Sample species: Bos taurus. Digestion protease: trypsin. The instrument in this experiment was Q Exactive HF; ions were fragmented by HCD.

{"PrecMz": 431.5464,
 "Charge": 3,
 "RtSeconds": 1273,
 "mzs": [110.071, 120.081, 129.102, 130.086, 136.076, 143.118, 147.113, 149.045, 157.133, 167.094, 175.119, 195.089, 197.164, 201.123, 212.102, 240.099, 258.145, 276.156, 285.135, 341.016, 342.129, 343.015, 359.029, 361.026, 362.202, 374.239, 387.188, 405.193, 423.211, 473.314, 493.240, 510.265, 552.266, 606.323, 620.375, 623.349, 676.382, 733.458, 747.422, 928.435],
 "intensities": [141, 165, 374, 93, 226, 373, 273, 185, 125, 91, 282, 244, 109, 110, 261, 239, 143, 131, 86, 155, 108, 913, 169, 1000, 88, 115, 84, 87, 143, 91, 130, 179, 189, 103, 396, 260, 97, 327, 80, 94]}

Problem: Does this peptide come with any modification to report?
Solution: No modification to report.

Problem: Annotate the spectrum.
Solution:
147.113: y1 +K
276.156: y2 +E
405.193: y3 +E
552.266: y4 +F
928.435: y7 +NVY
129.102: y1-H2O
130.086: y1-NH3
258.145: y2-H2O
387.188: y3-H2O
143.118: a2
110.071: immonium H
120.081: immonium F
136.076: immonium Y

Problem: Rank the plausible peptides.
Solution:
1) GIGHNVYFEEK	confident, 99%

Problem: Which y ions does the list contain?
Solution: y1, y2, y3, y4 and y7.

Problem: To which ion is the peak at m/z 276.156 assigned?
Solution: m/z 276.156 is due to y2, that is, the last 2 residues (EK), charge 1+.

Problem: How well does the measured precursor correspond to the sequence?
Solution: Against the calculated m/z of 431.5472, the error is -1.8 ppm.